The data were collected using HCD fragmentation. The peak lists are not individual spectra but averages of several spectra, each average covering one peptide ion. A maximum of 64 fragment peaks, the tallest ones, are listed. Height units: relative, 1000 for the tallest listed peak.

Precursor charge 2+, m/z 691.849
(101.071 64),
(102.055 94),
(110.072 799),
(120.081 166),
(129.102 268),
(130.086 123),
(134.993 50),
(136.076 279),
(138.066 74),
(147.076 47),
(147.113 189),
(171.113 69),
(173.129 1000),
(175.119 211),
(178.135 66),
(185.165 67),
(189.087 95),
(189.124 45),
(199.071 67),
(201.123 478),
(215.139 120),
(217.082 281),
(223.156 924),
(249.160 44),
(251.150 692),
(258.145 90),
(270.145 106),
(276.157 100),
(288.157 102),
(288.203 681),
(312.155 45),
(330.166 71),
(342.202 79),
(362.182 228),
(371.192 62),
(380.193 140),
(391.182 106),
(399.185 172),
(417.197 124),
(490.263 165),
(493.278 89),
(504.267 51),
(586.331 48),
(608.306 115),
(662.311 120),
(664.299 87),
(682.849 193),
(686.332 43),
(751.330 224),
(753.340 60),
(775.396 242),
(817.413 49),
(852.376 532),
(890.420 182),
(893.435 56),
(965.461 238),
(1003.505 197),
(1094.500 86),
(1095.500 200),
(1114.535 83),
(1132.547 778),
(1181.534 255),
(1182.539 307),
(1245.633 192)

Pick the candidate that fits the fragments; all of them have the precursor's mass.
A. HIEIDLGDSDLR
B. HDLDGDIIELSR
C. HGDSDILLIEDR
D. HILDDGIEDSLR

Final answer: A, HIEIDLGDSDLR. The counts of b and y ions that match are 15 for A, 3 for B, 2 for C and 8 for D.

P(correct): 0.99
Ions assigned: {"223.156": "a2", "110.072": "imm H", "1132.547": "y10", "251.150": "b2", "288.203": "y2", "775.396": "y7", "362.182": "b3-H2O", "175.119": "y1", "1095.500": "b10", "1003.505": "y9", "682.849": "parent-H2O²⁺", "1245.633": "y11", "890.420": "y8", "490.263": "y4", "380.193": "b3", "662.311": "y6", "608.306": "b5", "102.055": "imm E", "493.278": "b4", "1114.535": "y10-H2O", "342.202": "internal-IDL", "171.113": "internal-LG", "893.435": "b8"}